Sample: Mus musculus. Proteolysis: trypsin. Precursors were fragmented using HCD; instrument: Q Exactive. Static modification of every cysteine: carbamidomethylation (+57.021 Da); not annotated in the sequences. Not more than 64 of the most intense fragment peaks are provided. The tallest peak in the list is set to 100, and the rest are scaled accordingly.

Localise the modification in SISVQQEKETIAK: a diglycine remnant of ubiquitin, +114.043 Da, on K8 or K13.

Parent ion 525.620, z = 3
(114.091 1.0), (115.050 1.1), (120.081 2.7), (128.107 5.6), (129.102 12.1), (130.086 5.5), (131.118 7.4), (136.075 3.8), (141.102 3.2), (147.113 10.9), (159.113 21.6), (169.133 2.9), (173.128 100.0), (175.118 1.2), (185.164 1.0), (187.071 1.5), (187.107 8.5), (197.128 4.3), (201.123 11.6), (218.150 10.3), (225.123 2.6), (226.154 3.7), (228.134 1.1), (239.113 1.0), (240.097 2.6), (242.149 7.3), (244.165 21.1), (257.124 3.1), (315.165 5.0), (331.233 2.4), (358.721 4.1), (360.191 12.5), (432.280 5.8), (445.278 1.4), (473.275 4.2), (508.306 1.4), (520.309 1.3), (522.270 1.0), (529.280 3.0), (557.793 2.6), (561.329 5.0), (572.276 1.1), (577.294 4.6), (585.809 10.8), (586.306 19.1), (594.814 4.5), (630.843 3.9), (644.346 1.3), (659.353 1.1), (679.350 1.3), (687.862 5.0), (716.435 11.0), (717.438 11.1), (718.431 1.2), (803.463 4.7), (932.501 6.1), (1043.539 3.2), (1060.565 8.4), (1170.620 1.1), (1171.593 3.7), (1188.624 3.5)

Result: site K8, SISVQQEK[GG]ETIAK. y1 at 147.113, y2 at 218.150 and y4 at 432.280 can be explained by K8 but not by K13.

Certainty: very high, 99%
Identified fragments: a2 at 173.128; int(SV-CO) at 159.113; y9-NH3 2+ at 586.306; y1-H2O at 129.102; b2 at 201.123; y1 at 147.113; y9-H2O 2+ at 585.809; y2 at 218.150; int(SV) at 187.107; y8 at 1060.565; y7 at 932.501; y4 at 432.280; y1-NH3 at 130.086; y11 2+ at 687.862; int(SVQ) at 315.165; y5 at 561.329; y6 at 803.463; y9 2+ at 594.814; y9-NH3 at 1171.593; y9 at 1188.624; y8-NH3 at 1043.539; int(QQ) at 257.124; y3 at 331.233; y10 2+ at 644.346; b11 2+ at 679.350; y9-H2O at 1170.620; int(VQ) at 228.134; y8-NH3 2+ at 522.270